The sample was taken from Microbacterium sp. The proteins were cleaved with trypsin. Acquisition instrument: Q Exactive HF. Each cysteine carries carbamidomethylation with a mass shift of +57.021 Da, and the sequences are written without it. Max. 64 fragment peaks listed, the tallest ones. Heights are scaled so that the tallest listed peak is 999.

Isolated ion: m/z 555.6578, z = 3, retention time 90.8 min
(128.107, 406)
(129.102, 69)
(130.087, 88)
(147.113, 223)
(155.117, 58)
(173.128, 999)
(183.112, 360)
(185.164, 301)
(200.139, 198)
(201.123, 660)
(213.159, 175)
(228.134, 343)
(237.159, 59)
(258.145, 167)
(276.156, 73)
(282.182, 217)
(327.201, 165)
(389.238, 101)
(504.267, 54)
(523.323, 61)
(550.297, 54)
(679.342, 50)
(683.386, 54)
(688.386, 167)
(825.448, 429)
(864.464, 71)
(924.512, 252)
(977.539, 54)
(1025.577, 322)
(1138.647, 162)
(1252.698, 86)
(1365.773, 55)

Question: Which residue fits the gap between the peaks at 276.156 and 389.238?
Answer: Peak-to-peak difference 113.082; matches leucine or isoleucine (L/I), residue mass 113.084.

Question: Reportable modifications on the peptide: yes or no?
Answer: Negative.

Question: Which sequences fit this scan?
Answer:
- VTVLNLTVHAIDIEK	0.99

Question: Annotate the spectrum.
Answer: 129.102 [y1-H2O+]; 130.087 [y1-NH3+]; 147.113 [y1+]; 173.128 [a2+]; 183.112 [b2-H2O+]; 185.164 [VL-CO internal]; 200.139 [LN-CO internal]; 201.123 [b2+]; 213.159 [VL internal]; 228.134 [LN internal]; 258.145 [y2-H2O+]; 276.156 [y2+]; 282.182 [b3-H2O+]; 327.201 [VLN internal]; 389.238 [y3+]; 504.267 [y4+]; 683.386 [y12++]; 688.386 [y6+]; 825.448 [y7+]; 924.512 [y8+]; 1025.577 [y9+]; 1138.647 [y10+]; 1252.698 [y11+]; 1365.773 [y12+]

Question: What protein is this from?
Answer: Large ribosomal subunit protein uL3 (rplC, A0AAJ5V914, Microbacterium maritypicum), residues 179 to 193.

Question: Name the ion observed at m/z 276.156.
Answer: m/z 276.156, ion y2+, the last 2 residues (EK), charge 1+.

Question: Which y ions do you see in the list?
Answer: y1, y2, y3, y4, y6, y7, y8, y9, y10, y11 and y12.

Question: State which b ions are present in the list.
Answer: b2.